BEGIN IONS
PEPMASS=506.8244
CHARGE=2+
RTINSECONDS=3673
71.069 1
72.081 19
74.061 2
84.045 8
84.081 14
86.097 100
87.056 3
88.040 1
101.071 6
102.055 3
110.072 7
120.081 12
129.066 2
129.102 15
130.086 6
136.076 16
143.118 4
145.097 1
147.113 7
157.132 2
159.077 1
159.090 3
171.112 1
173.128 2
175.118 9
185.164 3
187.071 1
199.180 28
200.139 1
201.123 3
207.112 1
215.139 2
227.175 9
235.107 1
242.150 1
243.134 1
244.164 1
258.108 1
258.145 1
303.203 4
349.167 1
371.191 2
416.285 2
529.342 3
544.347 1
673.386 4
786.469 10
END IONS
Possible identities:
- IIIEQLGVK (prob. 99%)
PTMs: none
Elemental formula: C47H85N11O13
Error: +1.4 ppm
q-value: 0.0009
Measured neutral mass: 1011.634 Da
Order not shown by the fragments: G7-V8
What each peak is:
72.081	imm. V
84.045	imm. E-H2O
84.081	imm. K-NH3
86.097	imm. L/I
101.071	imm. Q
102.055	imm. E
129.102	y1-H2O
130.086	y1-NH3
143.118	internal-LG-CO
147.113	y1
171.112	internal-LG
199.180	a2
215.139	internal-IE-CO
227.175	b2
242.150	internal-QL
243.134	internal-IE
258.108	internal-EQ
303.203	y3
371.191	internal-IEQ
416.285	y4
544.347	y5
673.386	y6
786.469	y7

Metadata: Protein digestion was performed with trypsin. Source instrument: Q Exactive.